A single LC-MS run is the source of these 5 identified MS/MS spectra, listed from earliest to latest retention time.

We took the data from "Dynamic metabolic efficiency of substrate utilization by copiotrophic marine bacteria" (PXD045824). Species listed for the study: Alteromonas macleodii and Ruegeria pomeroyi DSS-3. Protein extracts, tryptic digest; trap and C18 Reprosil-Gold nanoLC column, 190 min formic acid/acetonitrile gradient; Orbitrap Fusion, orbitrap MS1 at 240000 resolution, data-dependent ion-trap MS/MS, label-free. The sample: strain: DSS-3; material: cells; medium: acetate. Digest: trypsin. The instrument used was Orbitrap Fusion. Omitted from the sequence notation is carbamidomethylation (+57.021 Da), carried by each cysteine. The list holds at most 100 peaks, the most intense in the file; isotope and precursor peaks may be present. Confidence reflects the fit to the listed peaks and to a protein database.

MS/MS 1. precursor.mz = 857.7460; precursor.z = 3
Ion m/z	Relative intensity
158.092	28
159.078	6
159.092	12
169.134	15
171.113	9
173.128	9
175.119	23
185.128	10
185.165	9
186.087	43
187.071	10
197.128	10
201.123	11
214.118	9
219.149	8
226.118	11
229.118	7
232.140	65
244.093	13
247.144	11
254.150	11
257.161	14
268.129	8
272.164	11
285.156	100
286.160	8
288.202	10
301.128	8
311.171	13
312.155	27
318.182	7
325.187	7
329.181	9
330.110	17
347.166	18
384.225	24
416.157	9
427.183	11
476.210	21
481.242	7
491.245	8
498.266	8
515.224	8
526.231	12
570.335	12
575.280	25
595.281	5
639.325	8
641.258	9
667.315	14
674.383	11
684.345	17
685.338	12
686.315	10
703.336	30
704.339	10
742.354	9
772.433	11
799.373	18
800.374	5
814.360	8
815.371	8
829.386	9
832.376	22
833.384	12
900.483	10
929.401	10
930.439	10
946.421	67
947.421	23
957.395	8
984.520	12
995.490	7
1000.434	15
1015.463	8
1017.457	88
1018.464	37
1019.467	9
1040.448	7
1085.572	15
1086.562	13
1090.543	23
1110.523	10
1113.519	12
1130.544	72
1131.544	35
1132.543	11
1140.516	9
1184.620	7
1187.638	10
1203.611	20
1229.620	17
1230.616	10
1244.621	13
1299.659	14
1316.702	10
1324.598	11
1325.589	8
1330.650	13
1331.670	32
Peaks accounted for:
- a2, 158.092
- imm. W, 159.092
- internal PV-CO, 169.134
- internal AV, 171.113
- internal TV-CO, 173.128
- y1, 175.119
- internal LA, 185.128
- b2, 186.087
- internal PV, 197.128
- internal TV, 201.123
- internal VN, 214.118
- internal VE, 229.118
- y2, 232.140
- internal NE, 244.093
- a3, 257.161
- b3-NH3, 268.129
- b3, 285.156
- b3 M+1, 286.160
- internal NW, 301.128
- internal DPV, 312.155
- y3, 347.166
- b4, 384.225
- internal NWD, 416.157
- internal DPVD, 427.183
- y4, 476.210
- b5-NH3, 481.242
- b5, 498.266
- internal VNWD, 515.224
- y5, 575.280
- b6-NH3, 667.315
- b6, 684.345
- y6-NH3, 686.315
- y6, 703.336
- y6 M+1, 704.339
- b7, 799.373
- b7 M+1, 800.374
- y7-H2O, 814.360
- y7, 832.376
- y7 M+1, 833.384
- y8-NH3, 929.401
- y8, 946.421
- y8 M+1, 947.421
- b9, 995.490
- y9-NH3, 1000.434
- y9, 1017.457
- y9 M+1, 1018.464
- y9 M+2, 1019.467
- b10, 1110.523
- y10-NH3, 1113.519
- y10, 1130.544
- y10 M+1, 1131.544
- y10 M+2, 1132.543
- y11, 1229.620
- y11 M+1, 1230.616
- b12-H2O, 1324.598
- y12, 1330.650
Leading candidate: NAVVNWDPVDMTVLANEQVEDGR
P(correct): 99%
Other candidates: nothing close
Formula: C109H171N31O39S
Precursor mass error: +3.5 ppm
Share of listed intensity explained: 71%
Species: Ruegeria pomeroyi
Order not fixed by the main ion series: N1-A2, P8-V9
Probably co-isolated: FVAVDVTWLDAPNIR (2+, m/z 858.46): b2 247.144, y2 288.202, b3 318.182, y5 570.335, y8 984.520, y9 1085.572

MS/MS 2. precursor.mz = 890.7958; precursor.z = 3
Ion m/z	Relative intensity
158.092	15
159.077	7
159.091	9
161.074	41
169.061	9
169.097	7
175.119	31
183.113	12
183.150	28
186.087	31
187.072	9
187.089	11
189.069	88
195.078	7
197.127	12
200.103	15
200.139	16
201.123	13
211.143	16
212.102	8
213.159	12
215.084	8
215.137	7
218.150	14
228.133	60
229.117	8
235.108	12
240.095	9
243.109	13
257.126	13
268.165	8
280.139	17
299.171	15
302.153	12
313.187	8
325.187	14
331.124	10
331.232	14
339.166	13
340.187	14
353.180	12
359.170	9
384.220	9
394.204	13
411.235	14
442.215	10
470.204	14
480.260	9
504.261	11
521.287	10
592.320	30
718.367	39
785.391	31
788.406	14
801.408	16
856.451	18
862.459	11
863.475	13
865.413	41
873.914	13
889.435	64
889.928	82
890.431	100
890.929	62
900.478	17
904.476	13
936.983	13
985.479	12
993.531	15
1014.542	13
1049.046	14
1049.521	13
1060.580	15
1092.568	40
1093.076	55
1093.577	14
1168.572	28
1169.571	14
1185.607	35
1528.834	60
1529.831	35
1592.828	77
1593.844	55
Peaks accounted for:
- a2, 161.074
- b2, 189.069
- y2-H2O, 200.139
- y2-NH3, 201.123
- y2, 218.150
- internal NAA, 257.126
- internal AAH, 280.139
- internal LNA, 299.171
- b3, 302.153
- internal AQI, 313.187
- internal TND, 331.124
- y3, 331.232
- b5-NH3, 470.204
- y7, 718.367
- y15-NH3²⁺, 788.406
- y8-CH4SO, 801.408
- y16-H2O²⁺, 856.451
- y8, 865.413
- y9-CH4SO, 900.478
- y21-CH4SO²⁺, 1060.580
- y21²⁺, 1092.568
- y21²⁺ M+1, 1093.076
- y21²⁺ M+2, 1093.577
- y11, 1168.572
- y11 M+1, 1169.571
- y15-CH4SO, 1528.834
- y15-CH4SO M+1, 1529.831
- y15, 1592.828
- y15 M+1, 1593.844
Leading candidate: GMLNAAQIAAHPLLTGFVM[Oxidation]GTNDLAK
P(correct): 90%
Other candidates: nothing close
Formula: C117H192N32O35S2
Precursor mass error: -0.5 ppm
Share of listed intensity explained: 44%
Species: Ruegeria pomeroyi
Order not fixed by the main ion series: G1-M2, N4-A5, A6-H11, P12-T15, G16-V18, G20-D23, A25-K26

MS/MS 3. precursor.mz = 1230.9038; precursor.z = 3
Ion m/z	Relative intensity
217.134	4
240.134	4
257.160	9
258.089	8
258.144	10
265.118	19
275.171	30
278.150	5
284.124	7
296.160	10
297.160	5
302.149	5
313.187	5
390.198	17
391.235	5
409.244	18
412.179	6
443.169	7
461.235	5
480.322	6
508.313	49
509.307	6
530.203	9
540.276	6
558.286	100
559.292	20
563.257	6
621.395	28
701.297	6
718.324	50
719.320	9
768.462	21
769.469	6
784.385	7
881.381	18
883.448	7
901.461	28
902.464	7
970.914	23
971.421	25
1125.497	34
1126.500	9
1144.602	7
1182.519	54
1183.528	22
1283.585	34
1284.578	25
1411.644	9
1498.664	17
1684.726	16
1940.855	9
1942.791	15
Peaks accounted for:
- y2-H2O, 257.160
- internal PC, 258.089
- y2-NH3, 258.144
- a2, 265.118
- y2, 275.171
- internal TPP-H2O, 278.150
- internal PAD, 284.124
- internal TPP, 296.160
- internal GPF, 302.149
- y3, 390.198
- internal PPTL, 409.244
- internal PADQ, 412.179
- internal PCGGA, 443.169
- y4, 461.235
- internal PPTLV, 508.313
- internal PCGGAS, 530.203
- y5-H2O, 540.276
- y5, 558.286
- y5 M+1, 559.292
- y9²⁺, 563.257
- internal PPTLVL, 621.395
- y6-NH3, 701.297
- y6, 718.324
- b7-H2O, 784.385
- y7, 881.381
- b8-H2O, 883.448
- b8, 901.461
- b8 M+1, 902.464
- y19²⁺, 970.914
- y19²⁺ M+1, 971.421
- y9, 1125.497
- y9 M+1, 1126.500
- y10, 1182.519
- y10 M+1, 1183.528
- y11, 1283.585
- y11 M+1, 1284.578
- y13, 1411.644
- y14, 1498.664
- y19, 1940.855
Leading candidate: EYTPPTLVLFSQVTSSPCGGASGATGPFYCPADQK
P(correct): 90%
Other candidates: nothing close
Formula: C163H244N40O54S2
Precursor mass error: -3.3 ppm
Share of listed intensity explained: 87%
Species: Ruegeria pomeroyi
Order not fixed by the main ion series: E1-V8, L9-S16, P17-A21, G23-A24, P27-F28, Q34-K35

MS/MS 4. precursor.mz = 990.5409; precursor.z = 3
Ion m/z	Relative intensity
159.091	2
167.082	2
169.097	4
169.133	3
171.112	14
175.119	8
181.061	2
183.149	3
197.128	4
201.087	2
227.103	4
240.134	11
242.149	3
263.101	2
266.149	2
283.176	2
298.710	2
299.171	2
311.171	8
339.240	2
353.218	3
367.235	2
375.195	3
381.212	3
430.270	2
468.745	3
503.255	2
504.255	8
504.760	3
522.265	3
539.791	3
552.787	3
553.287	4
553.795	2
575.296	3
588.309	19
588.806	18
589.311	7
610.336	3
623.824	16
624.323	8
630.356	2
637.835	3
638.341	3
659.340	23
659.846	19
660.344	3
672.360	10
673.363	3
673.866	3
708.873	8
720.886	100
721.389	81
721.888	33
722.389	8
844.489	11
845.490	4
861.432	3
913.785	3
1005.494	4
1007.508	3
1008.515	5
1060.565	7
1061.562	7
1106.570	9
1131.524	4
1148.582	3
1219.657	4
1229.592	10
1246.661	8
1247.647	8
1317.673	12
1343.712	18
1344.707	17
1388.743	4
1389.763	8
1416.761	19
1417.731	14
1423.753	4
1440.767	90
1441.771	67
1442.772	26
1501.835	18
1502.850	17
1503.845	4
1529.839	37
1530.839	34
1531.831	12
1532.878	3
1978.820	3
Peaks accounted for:
- internal AP, 169.097
- internal VA, 171.112
- y1, 175.119
- internal AE, 201.087
- internal PE, 227.103
- b3, 240.134
- internal PAP, 266.149
- a4, 283.176
- b4, 311.171
- internal PPSV, 381.212
- y4, 430.270
- y10-NH3²⁺, 522.265
- b12²⁺, 623.824
- b12²⁺ M+1, 624.323
- y6, 630.356
- b13²⁺, 659.340
- b13²⁺ M+1, 659.846
- b13²⁺ M+2, 660.344
- y13²⁺, 672.360
- b14²⁺, 708.873
- y14²⁺, 720.886
- y14²⁺ M+1, 721.389
- y14²⁺ M+2, 721.888
- y14²⁺ M+3, 722.389
- y8, 844.489
- y8 M+1, 845.490
- y10, 1060.565
- y10 M+1, 1061.562
- b13, 1317.673
- y13, 1343.712
- y13 M+1, 1344.707
- a14, 1388.743
- b14, 1416.761
- y14-NH3, 1423.753
- y14, 1440.767
- y14 M+1, 1441.771
- y14 M+2, 1442.772
- a15, 1501.835
- a15 M+1, 1502.850
- a15 M+2, 1503.845
- b15, 1529.839
- b15 M+1, 1530.839
- b15 M+2, 1531.831
Leading candidate: AAPAPEPERVEVAVIPPSVTDTLAELAAR
P(correct): 90%
Other candidates: nothing close
Formula: C131H217N35O43
Precursor mass error: +4.7 ppm
Share of listed intensity explained: 78%
Species: Ruegeria pomeroyi
Order not fixed by the main ion series: A1-P3, P5-V12, P17-V19, T20-D21, T22-L23, A24-E25, L26-A28

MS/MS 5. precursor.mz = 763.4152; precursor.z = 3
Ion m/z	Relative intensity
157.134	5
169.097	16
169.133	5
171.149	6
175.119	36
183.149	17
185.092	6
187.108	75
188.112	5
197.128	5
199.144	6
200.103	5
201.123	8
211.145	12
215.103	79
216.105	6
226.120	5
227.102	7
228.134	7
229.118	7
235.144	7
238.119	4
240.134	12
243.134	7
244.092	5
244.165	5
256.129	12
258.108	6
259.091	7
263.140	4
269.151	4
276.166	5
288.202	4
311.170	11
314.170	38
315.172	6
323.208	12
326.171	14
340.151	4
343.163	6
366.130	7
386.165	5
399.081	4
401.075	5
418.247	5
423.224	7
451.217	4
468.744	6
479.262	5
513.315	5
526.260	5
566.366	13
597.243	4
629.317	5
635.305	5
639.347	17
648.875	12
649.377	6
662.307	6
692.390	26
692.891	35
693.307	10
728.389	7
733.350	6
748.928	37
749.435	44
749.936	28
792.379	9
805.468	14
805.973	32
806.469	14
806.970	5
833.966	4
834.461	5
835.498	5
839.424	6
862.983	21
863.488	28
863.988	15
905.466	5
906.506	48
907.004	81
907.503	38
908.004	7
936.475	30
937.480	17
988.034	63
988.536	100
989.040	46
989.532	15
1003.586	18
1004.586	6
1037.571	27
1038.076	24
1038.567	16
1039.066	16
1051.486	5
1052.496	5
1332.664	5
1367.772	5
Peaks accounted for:
- y1, 175.119
- a2, 187.108
- a2 M+1, 188.112
- b2, 215.103
- b2 M+1, 216.105
- internal PAG, 226.120
- y2, 288.202
- b3, 314.170
- b3 M+1, 315.172
- internal YSD, 366.130
- y5, 513.315
- y12²⁺, 648.875
- y12²⁺ M+1, 649.377
- y13²⁺, 692.390
- y13²⁺ M+1, 692.891
- y14²⁺, 748.928
- y14²⁺ M+1, 749.435
- y14²⁺ M+2, 749.936
- b7, 792.379
- y15²⁺, 805.468
- y16²⁺, 862.983
- y16²⁺ M+1, 863.488
- y16²⁺ M+2, 863.988
- b8, 905.466
- y17²⁺, 906.506
- y17²⁺ M+1, 907.004
- y17²⁺ M+2, 907.503
- y17²⁺ M+3, 908.004
- y18²⁺, 988.034
- y18²⁺ M+1, 988.536
- y18²⁺ M+2, 989.040
- y19²⁺, 1037.571
- y19²⁺ M+1, 1038.076
Leading candidate: DVVYSDILSAINSELRPAGLR
P(correct): 99%
Other candidates: nothing close
Formula: C100H166N28O33
Precursor mass error: +2.9 ppm
Share of listed intensity explained: 63%
Species: Ruegeria pomeroyi
Order not fixed by the main ion series: D1-V2, A10-R16, P17-G19